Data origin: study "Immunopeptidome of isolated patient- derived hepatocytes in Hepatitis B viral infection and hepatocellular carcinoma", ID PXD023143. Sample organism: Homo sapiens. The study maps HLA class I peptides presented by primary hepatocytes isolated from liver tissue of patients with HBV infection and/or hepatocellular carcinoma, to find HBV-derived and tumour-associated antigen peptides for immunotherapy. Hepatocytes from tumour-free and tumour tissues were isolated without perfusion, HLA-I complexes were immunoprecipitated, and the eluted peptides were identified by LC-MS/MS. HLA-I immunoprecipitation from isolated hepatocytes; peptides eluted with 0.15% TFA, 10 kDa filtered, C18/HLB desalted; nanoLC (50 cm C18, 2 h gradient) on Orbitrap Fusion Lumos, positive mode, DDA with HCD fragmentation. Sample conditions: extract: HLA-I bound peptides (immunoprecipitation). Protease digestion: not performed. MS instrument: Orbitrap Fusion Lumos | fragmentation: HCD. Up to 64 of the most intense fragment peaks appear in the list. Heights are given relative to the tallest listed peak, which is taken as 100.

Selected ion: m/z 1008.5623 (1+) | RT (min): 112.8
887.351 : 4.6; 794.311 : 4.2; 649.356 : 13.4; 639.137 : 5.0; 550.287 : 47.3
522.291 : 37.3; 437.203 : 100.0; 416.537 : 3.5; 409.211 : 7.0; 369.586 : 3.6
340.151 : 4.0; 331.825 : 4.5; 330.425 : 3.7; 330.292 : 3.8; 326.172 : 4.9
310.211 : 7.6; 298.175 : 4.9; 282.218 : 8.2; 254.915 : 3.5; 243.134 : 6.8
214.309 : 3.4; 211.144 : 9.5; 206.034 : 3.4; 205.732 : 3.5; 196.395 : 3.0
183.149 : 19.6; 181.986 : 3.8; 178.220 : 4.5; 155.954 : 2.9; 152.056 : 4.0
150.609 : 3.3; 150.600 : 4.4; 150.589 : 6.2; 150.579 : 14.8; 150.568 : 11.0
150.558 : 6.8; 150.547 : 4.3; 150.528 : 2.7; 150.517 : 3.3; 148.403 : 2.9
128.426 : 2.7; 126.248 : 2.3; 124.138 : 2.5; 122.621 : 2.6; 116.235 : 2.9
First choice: [Gln->pyro-Glu]-QLDPLVVEL
Match confidence: 98%
Modified residues: cyclisation to pyroglutamate on the N-terminus | Elemental formula: C47H77N9O15 | Matched intensity: 63% | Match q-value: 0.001 | Neutral mass: 1007.555 Da
Peak annotations: 340.151 b(3) +[Gln->pyro-Glu]-QLD, 437.203 b(4) +P, 550.287 b(5) +L, 649.356 b(6) +V, 243.134 y(2)-H2O, 409.211 a(4), 522.291 a(5), 183.149 PL-CO internal, 211.144 PL internal, 310.211 PLV internal, 326.172 LDP internal